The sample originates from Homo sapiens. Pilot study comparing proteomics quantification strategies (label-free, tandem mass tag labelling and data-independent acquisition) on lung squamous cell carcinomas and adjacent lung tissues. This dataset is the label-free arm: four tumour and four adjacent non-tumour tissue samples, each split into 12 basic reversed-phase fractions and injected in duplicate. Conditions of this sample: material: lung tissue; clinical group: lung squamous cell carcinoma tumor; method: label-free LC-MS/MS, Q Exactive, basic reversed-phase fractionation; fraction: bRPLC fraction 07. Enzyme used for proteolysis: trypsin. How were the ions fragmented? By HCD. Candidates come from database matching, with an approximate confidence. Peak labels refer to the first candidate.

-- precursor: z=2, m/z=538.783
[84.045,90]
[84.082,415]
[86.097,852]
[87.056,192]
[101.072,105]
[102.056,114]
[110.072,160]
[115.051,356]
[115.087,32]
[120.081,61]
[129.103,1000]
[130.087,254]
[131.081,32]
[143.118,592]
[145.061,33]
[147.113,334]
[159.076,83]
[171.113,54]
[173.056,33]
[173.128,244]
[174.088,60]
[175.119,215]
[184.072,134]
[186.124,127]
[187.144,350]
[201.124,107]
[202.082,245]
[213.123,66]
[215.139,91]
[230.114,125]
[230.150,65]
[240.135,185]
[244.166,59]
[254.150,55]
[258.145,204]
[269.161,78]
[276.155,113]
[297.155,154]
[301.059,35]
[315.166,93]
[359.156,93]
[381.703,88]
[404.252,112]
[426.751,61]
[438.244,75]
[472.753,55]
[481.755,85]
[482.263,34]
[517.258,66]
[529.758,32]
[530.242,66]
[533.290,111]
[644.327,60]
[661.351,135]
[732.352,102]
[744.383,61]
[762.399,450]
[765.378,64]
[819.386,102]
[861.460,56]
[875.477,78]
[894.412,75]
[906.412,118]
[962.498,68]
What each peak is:
84.045 → immonium E-H2O
84.082 → immonium K-NH3
86.097 → immonium L/I
87.056 → a1
101.072 → immonium Q
102.056 → immonium E
115.051 → b1
129.103 → y1-H2O
130.087 → y1-NH3
147.113 → y1
173.128 → int. SL-CO
174.088 → a2
184.072 → b2-H2O
187.144 → int. LT-CO
201.124 → int. SL
202.082 → b2
215.139 → int. LT
230.114 → int. TQ
258.145 → y2-H2O
276.155 → y2
297.155 → b3-H2O
315.166 → b3
359.156 → int. TQE
381.703 → y6^2
404.252 → y3
438.244 → y7^2
472.753 → y8-H2O^2
481.755 → y8^2
533.290 → y4
644.327 → y5-NH3
661.351 → y5
744.383 → y6-H2O
762.399 → y6
875.477 → y7
Peptide: (carb)-ASLTQEKEK - very strong
Formula: C44H77N13O18; Theoretical neutral mass: 1075.5510 Da; Share of listed intensity explained: 71%; Protein: NADP-dependent malic enzyme (ME1, P48163); Protein positions: 345-353; Observed mass: 1075.551 Da; Order not fixed by the main ion series: none